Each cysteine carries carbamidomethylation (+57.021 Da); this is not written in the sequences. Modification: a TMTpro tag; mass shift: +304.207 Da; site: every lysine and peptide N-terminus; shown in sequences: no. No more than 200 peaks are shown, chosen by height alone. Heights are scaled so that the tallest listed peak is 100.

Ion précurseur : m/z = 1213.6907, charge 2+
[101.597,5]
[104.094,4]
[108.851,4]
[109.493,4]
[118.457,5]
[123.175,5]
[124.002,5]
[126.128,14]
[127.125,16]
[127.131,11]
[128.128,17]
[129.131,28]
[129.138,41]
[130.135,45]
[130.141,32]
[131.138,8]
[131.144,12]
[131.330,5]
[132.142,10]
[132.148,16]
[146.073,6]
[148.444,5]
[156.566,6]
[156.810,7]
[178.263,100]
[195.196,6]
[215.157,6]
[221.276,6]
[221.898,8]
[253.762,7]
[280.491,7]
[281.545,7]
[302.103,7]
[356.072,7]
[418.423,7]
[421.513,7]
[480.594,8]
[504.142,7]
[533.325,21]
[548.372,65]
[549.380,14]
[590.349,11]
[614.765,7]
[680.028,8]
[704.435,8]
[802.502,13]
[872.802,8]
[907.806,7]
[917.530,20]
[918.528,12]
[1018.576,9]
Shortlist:
1) LDGLVDTPTGYIESLPK: 0.90
Formula: C98[13C]14H182N20[15N]4O34 | Mass error: +2.8 ppm | Explained intensity: 59% | Bond coverage: 6 of 16 | Protein match: Nucleosome assembly protein 1-like 1 (Nap1l1, P28656) | Residues: 56-72 | Organism: Mus musculus | Measured neutral mass: 2425.367 Da
Assigned peaks: y2 at 548.372; b2 at 533.325; b3 at 590.349; b5 at 802.502; b6 at 917.530; b7 at 1018.576; reporter at 126.128; reporter at 127.125; reporter at 127.131; reporter at 128.128; reporter at 129.131; reporter at 129.138; reporter at 130.135; reporter at 130.141; reporter at 131.138; reporter at 131.144; reporter at 132.142; reporter at 132.148; y2 iso1 at 549.380; b6 iso1 at 918.528

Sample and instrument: organism=Mus musculus. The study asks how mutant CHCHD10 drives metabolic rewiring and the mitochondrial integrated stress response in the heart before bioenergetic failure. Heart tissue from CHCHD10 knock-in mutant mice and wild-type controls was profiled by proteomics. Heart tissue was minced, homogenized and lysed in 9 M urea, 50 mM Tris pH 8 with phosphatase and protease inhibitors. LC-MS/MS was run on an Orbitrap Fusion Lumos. Conditions of this sample: material: heart. The digesting enzyme was trypsin. The mass spectrometer used was Orbitrap Fusion Lumos, with HCD as the fragmentation method.